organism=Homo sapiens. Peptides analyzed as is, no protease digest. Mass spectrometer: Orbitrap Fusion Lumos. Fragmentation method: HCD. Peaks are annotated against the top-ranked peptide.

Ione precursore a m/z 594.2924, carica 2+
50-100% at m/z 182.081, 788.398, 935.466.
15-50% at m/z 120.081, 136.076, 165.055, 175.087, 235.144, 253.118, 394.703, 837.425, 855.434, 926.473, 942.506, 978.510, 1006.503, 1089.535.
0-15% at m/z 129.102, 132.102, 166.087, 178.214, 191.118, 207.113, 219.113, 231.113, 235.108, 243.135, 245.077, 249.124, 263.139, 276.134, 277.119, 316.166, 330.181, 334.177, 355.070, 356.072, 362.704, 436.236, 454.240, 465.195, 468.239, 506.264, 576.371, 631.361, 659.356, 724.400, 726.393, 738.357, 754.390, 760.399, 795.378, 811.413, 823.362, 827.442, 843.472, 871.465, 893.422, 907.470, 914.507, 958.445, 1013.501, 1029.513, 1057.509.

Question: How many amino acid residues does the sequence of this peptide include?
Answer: Residue count: 9.

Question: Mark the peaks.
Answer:
182.08	y1 +Y
253.12	y2 +A
659.36	b5
330.18	b5^2
788.40	b6 +E
394.70	b6^2
935.47	b7 +F
468.24	b7^2
1006.50	b8 +A
235.11	y2-18
724.40	b6-64
871.47	b7-64
942.51	b8-64
631.36	a5
760.40	a6
907.47	a7
978.51	a8
191.12	int. FA-28
219.11	int. FA
243.14	int. IE
249.12	int. EF-28
277.12	int. EF
120.08	immonium F
136.08	immonium Y

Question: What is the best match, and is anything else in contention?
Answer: M[+15.9949]ERLIEFAY, probability 0.99